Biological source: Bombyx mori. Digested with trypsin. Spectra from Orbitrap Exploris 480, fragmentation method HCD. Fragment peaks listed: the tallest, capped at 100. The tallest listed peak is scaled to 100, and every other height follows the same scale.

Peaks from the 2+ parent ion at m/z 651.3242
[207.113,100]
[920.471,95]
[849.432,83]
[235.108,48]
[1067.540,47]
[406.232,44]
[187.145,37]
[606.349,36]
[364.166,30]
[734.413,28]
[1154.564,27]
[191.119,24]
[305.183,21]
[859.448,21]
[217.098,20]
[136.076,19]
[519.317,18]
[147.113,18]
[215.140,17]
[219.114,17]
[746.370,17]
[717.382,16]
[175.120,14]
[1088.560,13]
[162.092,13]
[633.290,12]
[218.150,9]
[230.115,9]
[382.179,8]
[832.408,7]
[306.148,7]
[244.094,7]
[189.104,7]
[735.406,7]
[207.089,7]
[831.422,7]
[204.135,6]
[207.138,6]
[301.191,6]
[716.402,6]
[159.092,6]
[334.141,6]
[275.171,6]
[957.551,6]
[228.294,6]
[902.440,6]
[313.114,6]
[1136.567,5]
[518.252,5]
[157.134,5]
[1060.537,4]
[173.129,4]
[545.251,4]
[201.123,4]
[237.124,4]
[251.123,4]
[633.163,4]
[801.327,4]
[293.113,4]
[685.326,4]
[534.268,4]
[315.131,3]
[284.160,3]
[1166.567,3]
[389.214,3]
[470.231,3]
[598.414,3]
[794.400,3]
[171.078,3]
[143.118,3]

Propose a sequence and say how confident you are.
FSFADQSLTSAK - 99%

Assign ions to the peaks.
147.113 y1, 191.119 internal FA-CO, 201.123 y2-NH3, 207.113 a2, 217.098 b2-H2O, 218.150 y2, 219.114 internal FA, 235.108 b2, 244.094 internal DQ, 305.183 y3, 306.148 internal SFA, 315.131 internal ADQ, 334.141 internal FAD, 364.166 b3-H2O, 382.179 b3, 406.232 y4, 519.317 y5, 534.268 y10++, 606.349 y6, 716.402 y7-H2O, 717.382 y7-NH3, 734.413 y7, 831.422 y8-H2O, 832.408 y8-NH3, 849.432 y8, 920.471 y9, 1067.540 y10, 1136.567 y11-H2O, 1154.564 y11
Likely also present: TITQLLDENAGK, charge 2, m/z 651.85; its peaks: 204.135 y2, 215.140 b2, 275.171 y3, 389.214 y4, 633.290 y6, 746.370 y7, 1088.560 y10